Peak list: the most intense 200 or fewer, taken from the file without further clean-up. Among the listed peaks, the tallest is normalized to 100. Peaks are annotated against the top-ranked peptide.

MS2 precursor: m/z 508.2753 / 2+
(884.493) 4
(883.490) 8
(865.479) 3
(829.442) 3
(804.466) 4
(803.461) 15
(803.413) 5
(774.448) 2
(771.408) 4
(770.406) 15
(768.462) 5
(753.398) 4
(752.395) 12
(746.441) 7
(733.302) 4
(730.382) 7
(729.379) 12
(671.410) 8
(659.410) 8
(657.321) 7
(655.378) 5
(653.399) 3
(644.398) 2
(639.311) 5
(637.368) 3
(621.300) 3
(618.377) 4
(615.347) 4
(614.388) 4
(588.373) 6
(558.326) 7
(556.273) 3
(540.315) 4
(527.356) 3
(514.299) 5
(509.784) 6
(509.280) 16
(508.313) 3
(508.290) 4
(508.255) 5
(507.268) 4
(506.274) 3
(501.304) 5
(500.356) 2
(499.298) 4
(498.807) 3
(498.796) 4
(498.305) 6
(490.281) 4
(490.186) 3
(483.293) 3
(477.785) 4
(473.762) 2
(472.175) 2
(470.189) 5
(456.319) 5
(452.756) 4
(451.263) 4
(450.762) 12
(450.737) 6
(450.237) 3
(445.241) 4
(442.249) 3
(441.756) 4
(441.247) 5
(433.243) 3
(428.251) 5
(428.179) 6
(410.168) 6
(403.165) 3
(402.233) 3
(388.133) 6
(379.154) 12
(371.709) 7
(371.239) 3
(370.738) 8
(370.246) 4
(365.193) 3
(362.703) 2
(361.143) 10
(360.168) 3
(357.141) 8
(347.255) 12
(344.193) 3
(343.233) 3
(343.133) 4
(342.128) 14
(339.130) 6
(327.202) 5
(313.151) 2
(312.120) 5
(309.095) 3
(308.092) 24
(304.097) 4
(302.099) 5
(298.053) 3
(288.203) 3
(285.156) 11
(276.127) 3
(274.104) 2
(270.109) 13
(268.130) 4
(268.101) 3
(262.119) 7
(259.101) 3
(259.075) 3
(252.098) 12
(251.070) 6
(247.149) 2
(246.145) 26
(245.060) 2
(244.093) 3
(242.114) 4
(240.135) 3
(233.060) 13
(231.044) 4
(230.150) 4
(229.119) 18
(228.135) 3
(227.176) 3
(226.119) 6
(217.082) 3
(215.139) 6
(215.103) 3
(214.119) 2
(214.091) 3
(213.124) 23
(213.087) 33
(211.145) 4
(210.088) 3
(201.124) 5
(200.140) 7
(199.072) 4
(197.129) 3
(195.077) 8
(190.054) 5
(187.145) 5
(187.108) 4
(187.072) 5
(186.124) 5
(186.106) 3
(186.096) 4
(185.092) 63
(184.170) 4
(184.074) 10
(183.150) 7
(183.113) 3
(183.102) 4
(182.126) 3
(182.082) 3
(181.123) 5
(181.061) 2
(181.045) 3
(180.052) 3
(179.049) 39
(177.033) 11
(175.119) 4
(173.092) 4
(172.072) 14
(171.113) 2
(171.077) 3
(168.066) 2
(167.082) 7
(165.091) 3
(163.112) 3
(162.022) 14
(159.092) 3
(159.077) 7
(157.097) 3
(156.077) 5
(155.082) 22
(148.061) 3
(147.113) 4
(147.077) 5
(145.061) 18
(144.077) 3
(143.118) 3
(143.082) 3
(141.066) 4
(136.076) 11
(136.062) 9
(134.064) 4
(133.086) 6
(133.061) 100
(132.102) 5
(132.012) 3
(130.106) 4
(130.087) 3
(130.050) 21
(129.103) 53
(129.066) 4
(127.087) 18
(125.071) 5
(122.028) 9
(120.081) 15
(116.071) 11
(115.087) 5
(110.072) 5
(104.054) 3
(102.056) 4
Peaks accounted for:
| m/z | ion |
|---|---|
| 133.061 | y1 |
| 246.145 | y2 |
| 588.373 | y5 |
| 659.410 | y6 |
| 746.441 | y7 |
| 803.461 | y8 |
| 402.233 | y8^2 |
| 450.762 | y9^2 |
| 213.087 | b2 |
| 270.109 | b3 |
| 357.141 | b4 |
| 428.179 | b5 |
| 556.273 | b6 |
| 657.321 | b7 |
| 770.406 | b8 |
| 883.490 | b9 |
| 228.135 | y2-H2O |
| 229.119 | y2-NH3 |
| 441.756 | y9-H2O^2 |
| 195.077 | b2-H2O |
| 252.098 | b3-H2O |
| 339.130 | b4-H2O |
| 410.168 | b5-H2O |
| 639.311 | b7-H2O |
| 752.395 | b8-H2O |
| 865.479 | b9-H2O |
| 433.243 | b9-H2O^2 |
| 185.092 | a2 |
| 242.114 | a3 |
| 313.151 | internal-PGSA |
| 343.233 | internal-KTI |
| 344.193 | internal-GSAK |
| 441.247 | internal-PGSAK |
| 456.319 | internal-KTIL |
| 134.064 | y1 isotope |
| 186.096 | a2 isotope |
| 214.091 | b2 isotope |
| 247.149 | y2 isotope |
| 442.249 | internal-PGSAK isotope |
| 451.263 | y9^2 isotope |
| 753.398 | b8-H2O isotope |
| 771.408 | b8 isotope |
| 804.466 | y8 isotope |
| 884.493 | b9 isotope |
Call: DPGSAKTILN (99%)
Modified residues: none | Elemental formula: C43H74N12O16 | Calculated monoisotopic mass: 1014.5346 Da | Cleavages seen: 9 of 9 | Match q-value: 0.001 | Order not fixed by the main ion series: none

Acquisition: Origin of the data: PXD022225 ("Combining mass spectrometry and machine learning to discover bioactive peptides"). The origin of the sample is Mus musculus. Conditions of this sample: material: liver; strain: C57BL/KS; genotype: Lepr db/+; health: lean control; time: age 15 weeks. No digest: the peptides were measured without adding a protease. Fragmentation method: HCD.